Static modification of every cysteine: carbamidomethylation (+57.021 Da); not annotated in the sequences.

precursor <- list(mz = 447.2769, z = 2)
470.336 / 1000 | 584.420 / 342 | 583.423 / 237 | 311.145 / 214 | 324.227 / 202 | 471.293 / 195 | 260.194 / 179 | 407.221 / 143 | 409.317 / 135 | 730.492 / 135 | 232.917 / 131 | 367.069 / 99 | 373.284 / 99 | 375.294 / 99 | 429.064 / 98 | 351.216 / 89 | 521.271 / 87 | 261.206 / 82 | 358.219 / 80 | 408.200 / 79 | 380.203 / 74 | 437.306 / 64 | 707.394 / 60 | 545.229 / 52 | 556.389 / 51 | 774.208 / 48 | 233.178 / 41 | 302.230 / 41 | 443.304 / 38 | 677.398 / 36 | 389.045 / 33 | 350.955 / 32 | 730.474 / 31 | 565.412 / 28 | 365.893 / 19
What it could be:
1) YFLPILK (confidence 99%)
PTMs: none
Molecular formula: C47H72N8O9
Calculated monoisotopic mass: 892.5422 Da
Bond coverage: 5 of 6
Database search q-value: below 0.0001
Stretches of unproven order: L6-K7
Ions assigned: 260.194 y2 | 373.284 y3 | 470.336 y4 | 583.423 y5 | 730.492 y6 | 311.145 b2 | 521.271 b4 | 358.219 internal FLP

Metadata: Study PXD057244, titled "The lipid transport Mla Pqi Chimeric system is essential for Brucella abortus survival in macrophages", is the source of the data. Sample from Brucella abortus. The enzyme used for digestion was trypsin. Analysis was carried out on timsTOF Pro.